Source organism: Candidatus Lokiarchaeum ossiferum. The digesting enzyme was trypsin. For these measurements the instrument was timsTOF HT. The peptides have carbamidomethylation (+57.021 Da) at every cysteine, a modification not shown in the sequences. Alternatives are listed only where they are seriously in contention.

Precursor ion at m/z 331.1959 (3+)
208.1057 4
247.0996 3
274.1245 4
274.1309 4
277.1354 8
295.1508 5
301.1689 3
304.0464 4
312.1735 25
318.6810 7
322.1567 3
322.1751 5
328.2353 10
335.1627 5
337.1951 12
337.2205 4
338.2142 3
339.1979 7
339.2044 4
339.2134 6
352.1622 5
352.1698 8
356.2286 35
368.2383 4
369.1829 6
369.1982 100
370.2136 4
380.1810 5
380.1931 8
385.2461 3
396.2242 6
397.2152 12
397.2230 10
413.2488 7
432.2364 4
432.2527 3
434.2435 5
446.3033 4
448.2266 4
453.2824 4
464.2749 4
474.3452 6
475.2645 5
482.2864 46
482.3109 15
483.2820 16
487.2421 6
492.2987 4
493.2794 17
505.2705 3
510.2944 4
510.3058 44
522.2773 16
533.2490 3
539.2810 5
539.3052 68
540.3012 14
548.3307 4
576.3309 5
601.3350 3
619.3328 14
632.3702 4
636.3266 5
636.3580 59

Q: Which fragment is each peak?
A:
mz,ion
295.1508,y2-NH3
312.1735,y2
318.6810,y6++
328.2353,a3
338.2142,b3-H2O
339.2044,b3-NH3
352.1698,y3-NH3
356.2286,b3
369.1982,y3
432.2527,y8++
453.2824,b4
464.2749,y4-H2O
482.2864,y4
482.3109,a5
492.2987,b5-H2O
493.2794,b5-NH3
510.3058,b5
522.2773,y5-NH3
539.3052,y5
619.3328,y6-NH3
636.3580,y6

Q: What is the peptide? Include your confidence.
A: KNIPGIGHR
Probability correct: 99%

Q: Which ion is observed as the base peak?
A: The ion y3 gives the peak at m/z 369.1982; it corresponds to the last 3 residues (GHR), charge 1+.

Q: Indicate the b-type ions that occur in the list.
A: b3, b4 and b5.